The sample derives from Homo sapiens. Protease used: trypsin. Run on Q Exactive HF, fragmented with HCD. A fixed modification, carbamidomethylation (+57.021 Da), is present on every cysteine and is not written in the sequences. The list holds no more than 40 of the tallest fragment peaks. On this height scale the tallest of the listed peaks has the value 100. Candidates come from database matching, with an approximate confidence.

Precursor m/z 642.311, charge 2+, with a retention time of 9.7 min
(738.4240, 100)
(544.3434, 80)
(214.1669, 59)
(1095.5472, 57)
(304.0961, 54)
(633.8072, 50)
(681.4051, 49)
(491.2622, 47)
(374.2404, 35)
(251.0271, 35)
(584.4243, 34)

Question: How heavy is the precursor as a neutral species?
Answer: A neutral mass of 1282.607 Da follows from (m/z − 1.00728) × 2.

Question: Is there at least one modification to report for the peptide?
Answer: Yes, specifically acetylation on K8.

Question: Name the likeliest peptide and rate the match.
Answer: {"GMDNQGHK(ac)NLK": "high, 98%"}

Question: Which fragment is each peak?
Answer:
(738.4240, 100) y6
(544.3434, 80) y4
(214.1669, 59) unassigned
(1095.5472, 57) y9
(304.0961, 54) b3
(633.8072, 50) precursor-NH3++
(681.4051, 49) y5
(491.2622, 47) unassigned
(374.2404, 35) y3
(251.0271, 35) unassigned
(584.4243, 34) unassigned

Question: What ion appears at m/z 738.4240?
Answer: That peak, m/z 738.4240, is y6: the last 6 residues (GHKNLK), charge 1+.

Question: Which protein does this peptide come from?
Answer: Transcriptional regulator ATRX (ATRX, P46100), residues 859 to 869.

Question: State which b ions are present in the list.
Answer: b3.